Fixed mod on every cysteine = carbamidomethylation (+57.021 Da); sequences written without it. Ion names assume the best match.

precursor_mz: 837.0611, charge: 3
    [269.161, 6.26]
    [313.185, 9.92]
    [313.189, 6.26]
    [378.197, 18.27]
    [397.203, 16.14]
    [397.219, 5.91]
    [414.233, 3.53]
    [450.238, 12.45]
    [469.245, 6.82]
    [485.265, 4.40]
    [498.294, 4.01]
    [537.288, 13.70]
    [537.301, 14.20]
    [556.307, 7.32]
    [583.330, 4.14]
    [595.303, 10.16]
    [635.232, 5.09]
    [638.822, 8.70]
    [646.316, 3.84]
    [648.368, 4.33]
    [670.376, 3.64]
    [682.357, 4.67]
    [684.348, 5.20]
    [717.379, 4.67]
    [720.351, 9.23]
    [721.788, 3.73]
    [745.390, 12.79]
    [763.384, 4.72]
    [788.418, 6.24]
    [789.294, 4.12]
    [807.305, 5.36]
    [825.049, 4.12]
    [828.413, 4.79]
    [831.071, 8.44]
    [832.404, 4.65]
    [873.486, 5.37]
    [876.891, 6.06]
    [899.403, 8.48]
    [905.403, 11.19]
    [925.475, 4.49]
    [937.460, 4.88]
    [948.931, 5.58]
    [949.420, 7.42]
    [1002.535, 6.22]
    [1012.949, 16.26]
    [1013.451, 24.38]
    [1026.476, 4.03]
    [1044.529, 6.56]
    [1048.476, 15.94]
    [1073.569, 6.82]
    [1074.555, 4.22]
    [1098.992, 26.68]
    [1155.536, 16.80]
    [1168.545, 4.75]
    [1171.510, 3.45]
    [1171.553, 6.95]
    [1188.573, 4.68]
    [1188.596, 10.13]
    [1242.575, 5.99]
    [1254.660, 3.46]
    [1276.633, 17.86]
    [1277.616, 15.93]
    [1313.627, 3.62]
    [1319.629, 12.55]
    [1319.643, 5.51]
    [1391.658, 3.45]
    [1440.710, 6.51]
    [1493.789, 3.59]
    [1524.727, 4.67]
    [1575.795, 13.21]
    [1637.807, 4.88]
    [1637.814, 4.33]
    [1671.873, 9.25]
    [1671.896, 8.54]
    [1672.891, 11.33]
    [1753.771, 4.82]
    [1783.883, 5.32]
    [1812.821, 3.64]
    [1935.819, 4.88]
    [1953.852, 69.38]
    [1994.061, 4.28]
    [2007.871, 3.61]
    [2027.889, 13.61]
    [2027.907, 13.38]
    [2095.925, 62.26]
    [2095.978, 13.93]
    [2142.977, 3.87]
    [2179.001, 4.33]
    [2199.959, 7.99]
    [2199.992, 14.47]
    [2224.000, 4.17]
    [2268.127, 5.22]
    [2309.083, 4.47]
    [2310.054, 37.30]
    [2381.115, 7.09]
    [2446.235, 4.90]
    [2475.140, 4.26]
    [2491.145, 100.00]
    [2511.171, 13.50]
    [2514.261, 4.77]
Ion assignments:
* 269.161 = y2
* 469.245 = y4
* 745.390 = y6
* 873.486 = y7
* 1002.535 = y8
* 1073.569 = y9
* 537.288 = y9^2+
* 1188.596 = y10
* 1319.629 = y11
* 876.891 = y15^2+
* 905.403 = y16^2+
* 948.931 = y17^2+
* 1953.852 = y18
* 1012.949 = y19^2+
* 2095.925 = y20
* 1048.476 = y20^2+
* 1098.992 = y21^2+
* 2310.054 = y22
* 1155.536 = y22^2+
* 2381.115 = y23
* 313.185 = b3
* 414.233 = b4
* 485.265 = b5
* 556.307 = b6
* 1171.553 = y10-NH3
* 1935.819 = y18-H2O
* 2007.871 = y19-NH3
* 2179.001 = y21-H2O
* 397.203 = b4-NH3
* 682.357 = b8-H2O
* 899.403 = b10-H2O
* 2224.000 = b22-NH3
* 1168.545 = b23-H2O^2+
* 1013.451 = y19^2+ M+1
First choice: QAITAAGSGCMAAMDAEKYLAELH
Est. probability: 0.99
PTMs: only the fixed ones
Elemental formula: C105H169N29O36S3
Explained intensity: 46%
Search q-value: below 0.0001
Protein's organism: Chryseobacterium nematophagum
Observed mass: 2508.161 Da

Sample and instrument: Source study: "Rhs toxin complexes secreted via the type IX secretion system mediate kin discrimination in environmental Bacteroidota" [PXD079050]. Source organism: Chryseobacterium nematophagum. Sample conditions: material: culture supernatant (secreted proteins); time: overnight culture; extract: TCA precipitation. The protease used was trypsin. The instrument in this experiment was timsTOF HT.